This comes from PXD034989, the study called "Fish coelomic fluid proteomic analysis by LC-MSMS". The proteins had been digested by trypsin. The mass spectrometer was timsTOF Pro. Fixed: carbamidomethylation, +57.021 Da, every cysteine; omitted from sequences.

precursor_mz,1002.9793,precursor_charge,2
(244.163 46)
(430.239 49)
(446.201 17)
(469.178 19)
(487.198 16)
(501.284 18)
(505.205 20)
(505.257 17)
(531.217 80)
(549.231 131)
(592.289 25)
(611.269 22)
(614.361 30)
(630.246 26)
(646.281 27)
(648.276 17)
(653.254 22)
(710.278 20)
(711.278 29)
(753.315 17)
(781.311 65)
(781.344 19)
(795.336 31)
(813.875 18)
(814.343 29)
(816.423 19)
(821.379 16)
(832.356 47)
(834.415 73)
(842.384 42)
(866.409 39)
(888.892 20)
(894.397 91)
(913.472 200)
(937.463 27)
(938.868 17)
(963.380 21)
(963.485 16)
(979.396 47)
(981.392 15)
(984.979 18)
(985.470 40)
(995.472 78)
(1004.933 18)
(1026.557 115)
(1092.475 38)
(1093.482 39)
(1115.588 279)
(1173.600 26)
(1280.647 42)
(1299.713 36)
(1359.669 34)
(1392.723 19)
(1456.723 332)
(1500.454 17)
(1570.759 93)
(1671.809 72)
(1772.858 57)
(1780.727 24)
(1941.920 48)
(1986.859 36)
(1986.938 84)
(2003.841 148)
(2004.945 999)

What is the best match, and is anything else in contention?
MTTTNPWM[Oxidation]LPSDLAWPK
Reliability: 0.99

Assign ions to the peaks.
y2 = 244.163 | y3 = 430.239 | y4 = 501.284 | b5-H2O = 531.217 | b5 = 549.231 | y5 = 614.361 | b6 = 646.281 | b7-H2O = 814.343 | y7 = 816.423 | b7 = 832.356 | y8 = 913.472 | y16++ = 937.463 | b8 = 979.396 | y9 = 1026.557 | b9 = 1092.475 | b9 13C = 1093.482 | y10 = 1173.600 | y11 = 1359.669 | y12-CH4SO = 1392.723 | y12 = 1456.723 | y13 = 1570.759 | y14 = 1671.809 | y15 = 1772.858 | parent = 2004.945

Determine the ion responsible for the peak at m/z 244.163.
m/z 244.163 = y2; the last 2 residues (PK), charge 1+.

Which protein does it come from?
Phosphatidylcholine-sterol acyltransferase (lcat, A0A8D0DI92, Sander lucioperca), residues 268 to 284.